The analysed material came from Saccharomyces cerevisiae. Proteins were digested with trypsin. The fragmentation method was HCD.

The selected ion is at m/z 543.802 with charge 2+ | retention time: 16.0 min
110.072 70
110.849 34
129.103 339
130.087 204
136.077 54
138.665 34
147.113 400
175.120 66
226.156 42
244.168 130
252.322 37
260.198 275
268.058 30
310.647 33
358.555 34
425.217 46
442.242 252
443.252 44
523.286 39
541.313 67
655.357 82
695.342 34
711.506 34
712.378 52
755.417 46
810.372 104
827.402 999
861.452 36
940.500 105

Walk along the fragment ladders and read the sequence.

Given a precursor m/z of 543.802 and a charge of 2+, the neutral mass equals 1085.589 Da.

b series, read from the N-terminus, beginning at a proton (1.007):
b? 442.242: +441.235 = an unresolved gap
b? 541.313: +99.071 = V
b? 655.357: +114.044 = N
b? 712.378: +57.021 = G
b? 827.402: +115.024 = D
b? 940.500: +113.098 = L/I
From the final b ion to the full peptide (MH+, water subtracted): 128.09 = K

Reading, N- to C-terminus: (441.235 Da)VNGDLK (unresolved stretches are given as masses). Any L could be I.

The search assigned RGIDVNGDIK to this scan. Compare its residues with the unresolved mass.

- RGID: calculated 441.234, observed 441.235
Total: 1085.583 Da calculated, 1085.589 Da from the precursor.

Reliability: 99%
Annotated peaks: 147.113 (y1 +K), 260.198 (y2 +I), 442.242 (b4), 541.313 (b5 +V), 655.357 (b6 +N), 712.378 (b7 +G), 827.402 (b8 +D), 940.500 (b9 +I), 129.103 (y1-18), 130.087 (y1-17), 425.217 (b4-17), 695.342 (b7-17), 810.372 (b8-17)